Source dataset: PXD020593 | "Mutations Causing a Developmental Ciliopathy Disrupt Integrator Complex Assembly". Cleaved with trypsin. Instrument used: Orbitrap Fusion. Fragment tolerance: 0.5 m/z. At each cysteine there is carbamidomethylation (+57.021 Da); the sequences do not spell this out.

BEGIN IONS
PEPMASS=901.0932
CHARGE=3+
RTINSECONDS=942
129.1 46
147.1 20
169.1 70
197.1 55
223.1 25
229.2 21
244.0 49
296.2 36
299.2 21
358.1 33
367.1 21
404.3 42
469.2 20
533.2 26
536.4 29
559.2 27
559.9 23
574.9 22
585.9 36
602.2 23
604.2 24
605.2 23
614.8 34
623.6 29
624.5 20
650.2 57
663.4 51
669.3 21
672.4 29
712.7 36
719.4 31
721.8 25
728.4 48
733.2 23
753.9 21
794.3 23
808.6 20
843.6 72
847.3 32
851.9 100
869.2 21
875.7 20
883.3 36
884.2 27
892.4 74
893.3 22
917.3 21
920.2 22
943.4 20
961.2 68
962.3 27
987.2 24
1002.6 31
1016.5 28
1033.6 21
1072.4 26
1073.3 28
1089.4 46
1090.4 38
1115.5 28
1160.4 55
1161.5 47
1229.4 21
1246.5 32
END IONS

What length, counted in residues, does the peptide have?
Peptide length = 24 residues.

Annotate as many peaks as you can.
843.6 = y15²⁺; 961.2 = y8; 1160.4 = y10; 663.4 = b12-H2O²⁺; 244.0 = y2; 728.4 = y13²⁺; 1161.5 = y10 13C; 1089.4 = y9; 404.3 = y3; 1090.4 = y9 13C; 1246.5 = b11; 847.3 = y7; 672.4 = b12²⁺; 1016.5 = b9; 962.3 = y8 13C; 559.2 = b5; 533.2 = y4; 1072.4 = y9-NH3 or y19²⁺; 721.8 = b13²⁺; 604.2 = y5; 733.2 = y6; 669.3 = b6-H2O; 917.3 = b8; 367.1 = y6²⁺; 147.1 = y1

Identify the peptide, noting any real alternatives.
{"VSENEKTEVETPVVAQNNEAECPK": "very strong, 99%"}

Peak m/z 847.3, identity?
m/z 847.3 is identified as y7, representing the last 7 residues (NEAECPK), charge 1+.

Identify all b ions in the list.
b5, b8, b9, b11, b12 and b13.